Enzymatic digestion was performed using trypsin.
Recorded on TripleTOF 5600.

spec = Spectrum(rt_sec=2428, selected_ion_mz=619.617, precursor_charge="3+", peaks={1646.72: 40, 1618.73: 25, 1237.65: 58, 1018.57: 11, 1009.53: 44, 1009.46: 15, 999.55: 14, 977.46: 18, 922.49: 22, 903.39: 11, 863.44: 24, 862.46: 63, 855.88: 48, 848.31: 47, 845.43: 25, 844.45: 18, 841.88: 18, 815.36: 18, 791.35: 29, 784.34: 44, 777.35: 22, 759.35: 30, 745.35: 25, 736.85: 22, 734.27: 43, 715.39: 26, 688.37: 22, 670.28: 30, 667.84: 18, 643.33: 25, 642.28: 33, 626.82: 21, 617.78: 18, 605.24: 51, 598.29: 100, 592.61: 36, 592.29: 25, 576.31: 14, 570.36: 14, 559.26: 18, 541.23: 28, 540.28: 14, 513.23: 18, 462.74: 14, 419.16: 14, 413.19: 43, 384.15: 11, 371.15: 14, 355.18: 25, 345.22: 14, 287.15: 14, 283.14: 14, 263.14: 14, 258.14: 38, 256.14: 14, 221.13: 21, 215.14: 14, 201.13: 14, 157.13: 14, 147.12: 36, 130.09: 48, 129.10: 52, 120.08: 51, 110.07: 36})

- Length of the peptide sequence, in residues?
  14 residues long.

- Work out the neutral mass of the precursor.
  1855.829 Da, found by subtracting 1.00728 from the m/z and multiplying the difference by 3.

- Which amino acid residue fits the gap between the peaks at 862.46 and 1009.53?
  Gap of 147.07 observed, consistent with residue mass 147.07 for phenylalanine (F).

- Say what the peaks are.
  m/z 120.08: immonium F
m/z 129.10: y1-H2O
m/z 130.09: y1-NH3
m/z 147.12: y1
m/z 258.14: y2-H2O
m/z 355.18: b3-CH4SO
m/z 419.16: b3
m/z 598.29: p-CH4SO^3
m/z 605.24: b5
m/z 670.28: b6-CH4SO
m/z 715.39: y5
m/z 734.27: b6
m/z 777.35: y12^2
m/z 791.35: b12^2
m/z 841.88: y13-H2O^2
m/z 844.45: y6-H2O
m/z 845.43: y6-NH3
m/z 848.31: b7
m/z 855.88: b13^2
m/z 862.46: y6
m/z 1009.53: y7

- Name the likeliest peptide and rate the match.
  RM(+15.99)DGEENFFRPWEK
Probability correct: 0.99
Competing matches: none found

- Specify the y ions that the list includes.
  y1, y5, y6, y7 and y12.

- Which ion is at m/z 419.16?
  Ion: b3. m/z: 419.16. Corresponds to the first 3 residues (RMD), charge 1+.